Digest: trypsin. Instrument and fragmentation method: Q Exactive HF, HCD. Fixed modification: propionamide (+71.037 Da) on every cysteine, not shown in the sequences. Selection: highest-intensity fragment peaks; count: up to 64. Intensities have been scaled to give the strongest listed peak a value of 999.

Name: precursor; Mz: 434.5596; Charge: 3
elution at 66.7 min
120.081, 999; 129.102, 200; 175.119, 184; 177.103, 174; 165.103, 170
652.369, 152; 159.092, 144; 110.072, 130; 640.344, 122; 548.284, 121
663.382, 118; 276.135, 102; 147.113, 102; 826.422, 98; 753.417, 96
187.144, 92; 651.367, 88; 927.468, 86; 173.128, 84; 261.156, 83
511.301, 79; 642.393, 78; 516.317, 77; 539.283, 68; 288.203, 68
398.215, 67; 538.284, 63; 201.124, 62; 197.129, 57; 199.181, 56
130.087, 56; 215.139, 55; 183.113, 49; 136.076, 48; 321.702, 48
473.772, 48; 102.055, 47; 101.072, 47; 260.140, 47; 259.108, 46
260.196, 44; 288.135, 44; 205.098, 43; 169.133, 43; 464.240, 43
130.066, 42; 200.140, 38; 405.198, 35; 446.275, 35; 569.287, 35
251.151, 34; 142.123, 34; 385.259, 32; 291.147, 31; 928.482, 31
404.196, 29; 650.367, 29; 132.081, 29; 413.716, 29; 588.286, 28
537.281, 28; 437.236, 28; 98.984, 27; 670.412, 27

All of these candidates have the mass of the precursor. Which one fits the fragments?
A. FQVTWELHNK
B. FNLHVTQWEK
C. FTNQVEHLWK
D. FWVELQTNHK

The answer is A, FQVTWELHNK. Per candidate, the matched b and y ions number 10 for A, 3 for B, 2 for C and 2 for D.

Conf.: very strong, 99%
Marked peaks: 120.08: immonium F | 129.10: y1-18 | 159.09: immonium W | 110.07: immonium H | 640.34: y5 | 276.14: b2 | 147.11: y1 | 826.42: y6 | 927.47: y7 | 173.13: internal VT-28 | 261.16: y2 | 511.30: y4 | 398.22: y3 | 201.12: internal VT | 130.09: y1-17 | 183.11: internal VT-18 | 102.06: immonium E | 101.07: immonium Q | 260.14: internal TW-28 | 259.11: b2-17 | 288.14: internal TW | 464.24: y7(2+) | 405.20: y6-17(2+) | 251.15: internal LH | 413.72: y6(2+)